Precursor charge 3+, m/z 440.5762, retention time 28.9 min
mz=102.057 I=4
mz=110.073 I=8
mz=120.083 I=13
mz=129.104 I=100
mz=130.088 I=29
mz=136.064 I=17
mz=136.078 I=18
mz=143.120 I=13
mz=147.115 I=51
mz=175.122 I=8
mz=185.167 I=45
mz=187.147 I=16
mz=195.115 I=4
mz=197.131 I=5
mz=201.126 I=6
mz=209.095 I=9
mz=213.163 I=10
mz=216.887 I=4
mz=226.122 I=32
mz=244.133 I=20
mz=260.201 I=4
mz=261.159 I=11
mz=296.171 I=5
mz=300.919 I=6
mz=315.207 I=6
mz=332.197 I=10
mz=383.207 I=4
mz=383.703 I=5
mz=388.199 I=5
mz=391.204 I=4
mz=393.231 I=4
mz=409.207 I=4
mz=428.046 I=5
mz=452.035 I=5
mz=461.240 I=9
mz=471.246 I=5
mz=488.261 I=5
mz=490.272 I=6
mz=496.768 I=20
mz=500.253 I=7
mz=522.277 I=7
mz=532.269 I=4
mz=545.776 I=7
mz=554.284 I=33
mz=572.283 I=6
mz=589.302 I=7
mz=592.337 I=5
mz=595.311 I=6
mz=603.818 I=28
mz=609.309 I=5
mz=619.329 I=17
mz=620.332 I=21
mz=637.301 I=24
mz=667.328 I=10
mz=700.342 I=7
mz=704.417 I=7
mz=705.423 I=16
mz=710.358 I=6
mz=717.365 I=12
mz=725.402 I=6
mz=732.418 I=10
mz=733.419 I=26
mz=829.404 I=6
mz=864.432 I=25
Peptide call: IVDKFQQEANK
Confidence: 0.99
Modified residues: none
Chemical formula: C58H94N16O19
Theoretical neutral mass: 1318.6881 Da
Bonds covered: 10 of 10
Taxon: Carnobacterium maltaromaticum
Observed mass: 1318.707 Da
Order taken from the database: none
Peak labels:
Imm-E 102.057
Imm-F 120.083
y1-H2O 129.104
y1-NH3 130.088
y1 147.115
a2 185.167
b2 213.163
y2-NH3 244.133
y2 261.159
y3 332.197
internal-DKF 391.204
y4 461.240
internal-VDKF 490.272
y8²⁺ 496.768
y9²⁺ 554.284
y5 589.302
y10²⁺ 603.818
y6-NH3 700.342
y6 717.365
y7 864.432

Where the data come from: Experimental condition: material: bacterial cells; medium: meat simulation medium; time: exponential growth phase. The protease used was trypsin. The instrument in this experiment was Q Exactive HF-X; ions were fragmented by HCD.